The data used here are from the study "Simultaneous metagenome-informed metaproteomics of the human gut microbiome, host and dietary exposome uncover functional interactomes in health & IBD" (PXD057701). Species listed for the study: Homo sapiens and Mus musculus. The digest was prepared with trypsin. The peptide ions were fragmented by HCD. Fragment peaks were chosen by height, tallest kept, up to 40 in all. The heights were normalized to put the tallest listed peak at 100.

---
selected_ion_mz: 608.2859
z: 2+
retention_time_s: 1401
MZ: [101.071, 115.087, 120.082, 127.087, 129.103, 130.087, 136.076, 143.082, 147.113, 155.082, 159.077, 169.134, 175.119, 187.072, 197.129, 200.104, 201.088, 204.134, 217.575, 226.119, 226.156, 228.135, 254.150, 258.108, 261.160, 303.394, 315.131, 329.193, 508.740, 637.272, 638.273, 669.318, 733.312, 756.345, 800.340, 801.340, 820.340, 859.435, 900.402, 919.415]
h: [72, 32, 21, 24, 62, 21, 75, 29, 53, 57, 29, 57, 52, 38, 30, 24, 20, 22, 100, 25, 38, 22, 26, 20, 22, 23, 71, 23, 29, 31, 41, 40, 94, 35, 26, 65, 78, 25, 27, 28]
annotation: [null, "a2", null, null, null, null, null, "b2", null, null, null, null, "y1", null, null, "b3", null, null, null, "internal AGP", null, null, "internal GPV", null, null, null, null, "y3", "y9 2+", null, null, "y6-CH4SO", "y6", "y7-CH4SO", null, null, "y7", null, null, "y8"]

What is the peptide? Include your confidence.
AAGPVSPM[Oxidation]C[Carbamidomethyl]PGR
P(correct): 90%

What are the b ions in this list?
b2 and b3.

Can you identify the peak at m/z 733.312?
The ion y6 accounts for m/z 733.312: the last 6 residues (PMCPGR), charge 1+.

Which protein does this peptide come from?
Alpha-2-HS-glycoprotein (Ahsg, P29699, Mus musculus), residues 328 to 339.

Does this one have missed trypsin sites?
It has none.